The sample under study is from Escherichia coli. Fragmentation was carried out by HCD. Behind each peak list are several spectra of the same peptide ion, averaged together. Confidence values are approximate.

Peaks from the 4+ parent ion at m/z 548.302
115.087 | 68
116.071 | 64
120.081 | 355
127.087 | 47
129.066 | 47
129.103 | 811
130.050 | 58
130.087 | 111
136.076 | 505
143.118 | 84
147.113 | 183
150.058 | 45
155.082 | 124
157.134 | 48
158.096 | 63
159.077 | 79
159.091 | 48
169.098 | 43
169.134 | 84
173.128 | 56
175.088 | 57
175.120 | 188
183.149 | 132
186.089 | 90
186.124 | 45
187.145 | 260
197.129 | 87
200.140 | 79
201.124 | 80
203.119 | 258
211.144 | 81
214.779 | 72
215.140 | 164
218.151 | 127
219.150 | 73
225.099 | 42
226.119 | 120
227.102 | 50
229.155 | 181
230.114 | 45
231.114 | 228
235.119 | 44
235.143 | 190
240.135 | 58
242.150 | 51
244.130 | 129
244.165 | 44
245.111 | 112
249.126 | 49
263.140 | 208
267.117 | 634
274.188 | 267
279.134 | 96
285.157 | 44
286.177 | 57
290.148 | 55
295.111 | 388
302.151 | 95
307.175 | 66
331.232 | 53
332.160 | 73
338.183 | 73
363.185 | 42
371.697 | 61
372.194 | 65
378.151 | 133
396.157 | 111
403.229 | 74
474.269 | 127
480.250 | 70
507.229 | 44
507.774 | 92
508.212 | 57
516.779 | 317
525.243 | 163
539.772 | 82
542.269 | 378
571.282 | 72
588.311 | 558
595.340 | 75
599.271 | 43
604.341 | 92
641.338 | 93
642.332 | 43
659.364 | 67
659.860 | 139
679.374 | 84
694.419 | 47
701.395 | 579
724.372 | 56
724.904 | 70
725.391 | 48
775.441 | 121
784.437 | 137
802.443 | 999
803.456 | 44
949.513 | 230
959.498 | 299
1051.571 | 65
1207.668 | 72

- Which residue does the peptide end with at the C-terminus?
  The residue is lysine (K).

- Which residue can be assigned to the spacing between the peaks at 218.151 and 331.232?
  Taking the difference yields 113.081, in agreement with leucine or isoleucine (L/I), residue mass 113.084.

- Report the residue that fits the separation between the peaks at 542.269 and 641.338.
  With a residue mass of 99.068, valine (V) matches the gap of 99.069.

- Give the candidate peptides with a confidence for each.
  KQGNNVTLQGVNDKVYTLAK (0.99)

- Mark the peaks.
  b2-H2O++ 120.08
y1-H2O 129.10
y1-NH3 130.09
immonium Y 136.08
y1 147.11
y2-H2O 200.14
y2-NH3 201.12
y2 218.15
b2-NH3 240.14
internal-QGV 285.16
internal-TLA 286.18
y3 331.23
b7-NH3++ 363.19
b7++ 371.70
y11+++ 403.23
b5-NH3 525.24
b5 542.27
y5 595.34
y11++ 604.34
b6 641.34
b6 iso1 642.33
y12-H2O++ 659.36
y12-NH3++ 659.86
y6 694.42
b7-H2O 724.37
y13++ 724.90
y14++ 775.44
y9 1051.57
y11 1207.67

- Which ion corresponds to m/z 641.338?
  At m/z 641.338: b6, corresponding to the first 6 residues (KQGNNV), charge 1+.

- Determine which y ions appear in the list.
  y1, y2, y3, y5, y6, y9, y11, y13 and y14.

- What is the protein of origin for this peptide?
  Intermembrane phospholipid transport system binding protein MlaB (mlaB, P64602), residues 67 to 86.

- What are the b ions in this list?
  b5, b6 and b7.